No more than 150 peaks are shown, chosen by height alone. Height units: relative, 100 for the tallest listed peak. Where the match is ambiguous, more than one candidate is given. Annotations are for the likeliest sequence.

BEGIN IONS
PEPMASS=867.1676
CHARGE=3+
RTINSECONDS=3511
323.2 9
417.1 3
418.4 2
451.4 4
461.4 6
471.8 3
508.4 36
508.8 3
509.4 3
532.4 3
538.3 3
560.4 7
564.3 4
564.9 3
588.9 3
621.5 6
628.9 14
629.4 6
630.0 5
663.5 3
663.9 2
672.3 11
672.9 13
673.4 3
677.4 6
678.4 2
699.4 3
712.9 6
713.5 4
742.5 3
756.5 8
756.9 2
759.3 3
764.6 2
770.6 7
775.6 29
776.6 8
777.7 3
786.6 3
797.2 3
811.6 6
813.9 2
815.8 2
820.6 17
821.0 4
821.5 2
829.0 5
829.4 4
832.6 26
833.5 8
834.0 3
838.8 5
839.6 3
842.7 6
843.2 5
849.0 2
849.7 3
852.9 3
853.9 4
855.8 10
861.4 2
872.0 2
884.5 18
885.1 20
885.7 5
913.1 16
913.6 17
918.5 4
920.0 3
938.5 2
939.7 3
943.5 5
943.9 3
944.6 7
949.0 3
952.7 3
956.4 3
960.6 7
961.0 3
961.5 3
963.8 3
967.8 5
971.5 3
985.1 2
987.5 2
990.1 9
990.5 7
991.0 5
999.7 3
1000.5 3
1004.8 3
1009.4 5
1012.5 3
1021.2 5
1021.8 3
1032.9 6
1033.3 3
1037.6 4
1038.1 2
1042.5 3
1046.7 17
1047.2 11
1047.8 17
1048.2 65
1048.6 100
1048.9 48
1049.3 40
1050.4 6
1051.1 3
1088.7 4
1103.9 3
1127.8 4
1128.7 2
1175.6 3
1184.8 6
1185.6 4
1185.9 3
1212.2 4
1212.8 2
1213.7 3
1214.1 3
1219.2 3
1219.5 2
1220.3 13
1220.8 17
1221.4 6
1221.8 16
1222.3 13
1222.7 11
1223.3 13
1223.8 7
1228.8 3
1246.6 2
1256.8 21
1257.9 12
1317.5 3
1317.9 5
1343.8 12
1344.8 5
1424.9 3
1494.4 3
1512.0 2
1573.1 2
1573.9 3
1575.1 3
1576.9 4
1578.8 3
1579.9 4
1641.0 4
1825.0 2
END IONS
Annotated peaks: 451.4 y1, 461.4 b1, 508.4 y2, 532.4 a2, 560.4 b2, 621.5 y3, 628.9 b8++, 672.3 y11++, 677.4 b9++, 756.5 b11++, 770.6 b4, 775.6 y5, 776.6 y5 iso1, 820.6 b12++, 832.6 y6, 833.5 y6 iso1, 884.5 b13++, 913.1 b14++, 960.6 y7, 990.1 b16++, 999.7 b6, 1046.7 b17++, 1088.7 y8, 1127.8 b7, 1128.7 b7 iso1, 1256.8 b8, 1257.9 b8 iso1, 1343.8 y11, 1344.8 y11 iso1, 1424.9 b10, 1512.0 b11, 1825.0 b14
Best match: (tmtpro)-RVPLTQQEPASQQGPGLGK(tmtpro)
ID confidence: very high
Runners-up: n/a
PTMs: a TMTpro tag on the N-terminus and a TMTpro tag on K19 | Formula: C101[13C]14H193N29[15N]4O34 | Error: +2.7 ppm | Neutral mass: 2598.481 Da

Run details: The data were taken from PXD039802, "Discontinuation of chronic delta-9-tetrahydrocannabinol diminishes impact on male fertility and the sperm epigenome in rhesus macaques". The sample under study is from Macaca mulatta. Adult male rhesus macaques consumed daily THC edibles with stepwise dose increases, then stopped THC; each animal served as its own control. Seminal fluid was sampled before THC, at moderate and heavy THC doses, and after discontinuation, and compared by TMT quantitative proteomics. Recorded for this sample: run type: fraction series; material: seminal fluid; mixed conditions: pre-THC, moderate THC, heavy THC and post-discontinuation samples plus pooled reference. Enzymatic digestion was performed using trypsin. Spectra from Orbitrap Fusion. The fragment scans are low resolution (about ±0.5 m/z).